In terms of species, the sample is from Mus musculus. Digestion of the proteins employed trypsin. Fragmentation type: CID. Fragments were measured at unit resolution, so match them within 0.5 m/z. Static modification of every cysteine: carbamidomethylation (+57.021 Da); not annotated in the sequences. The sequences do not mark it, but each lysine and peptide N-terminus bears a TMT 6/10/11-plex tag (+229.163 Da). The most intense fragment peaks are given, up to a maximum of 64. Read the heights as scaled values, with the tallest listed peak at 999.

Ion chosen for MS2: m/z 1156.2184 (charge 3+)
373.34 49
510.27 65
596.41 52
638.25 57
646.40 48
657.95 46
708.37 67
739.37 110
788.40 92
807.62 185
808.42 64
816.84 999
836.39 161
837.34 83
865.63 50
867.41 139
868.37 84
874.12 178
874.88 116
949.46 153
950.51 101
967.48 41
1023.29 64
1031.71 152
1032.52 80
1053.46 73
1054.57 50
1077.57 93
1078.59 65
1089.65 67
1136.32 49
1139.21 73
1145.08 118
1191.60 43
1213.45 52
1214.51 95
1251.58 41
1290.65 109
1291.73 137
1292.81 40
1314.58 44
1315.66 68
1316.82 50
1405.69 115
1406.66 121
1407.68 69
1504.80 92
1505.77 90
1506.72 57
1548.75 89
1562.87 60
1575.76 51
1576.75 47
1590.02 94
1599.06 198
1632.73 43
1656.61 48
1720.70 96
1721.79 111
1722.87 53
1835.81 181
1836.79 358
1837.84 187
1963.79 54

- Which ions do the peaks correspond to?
  373.34	y3 +TPR
510.27	y4 +H
638.25	y5 +Q
739.37	y6 +T
867.41	y7 +Q
1053.46	y9 +SV
1213.45	y10 +C
1314.58	y11 +T
657.95	y11^2+
816.84	y14^2+ +GPY
874.12	y15^2+ +D
1031.71	y18^2+ +VTD
708.37	b4
836.39	b5 +Q
949.46	b6 +I
1077.57	b7 +Q
1191.60	b8 +N
1290.65	b9 +V
1405.69	b10 +D
1504.80	b11 +V
1720.70	b13 +TD
1835.81	b14 +D
1291.73	b21-H2O^2+
837.34	b5 iso1
868.37	y7 iso1
950.51	b6 iso1
1054.57	y9 iso1
1078.59	b7 iso1
1505.77	b11 iso1
1721.79	b13 iso1

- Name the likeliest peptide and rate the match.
  DYSLQIQNVDVTDDGPYTCSVQTQHTPR (confident, 99%)

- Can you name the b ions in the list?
  b4, b5, b6, b7, b8, b9, b10, b11, b13 and b14.

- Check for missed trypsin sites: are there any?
  No.

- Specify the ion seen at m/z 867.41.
  m/z 867.41, ion y7, the last 7 residues (QTQHTPR), charge 1+.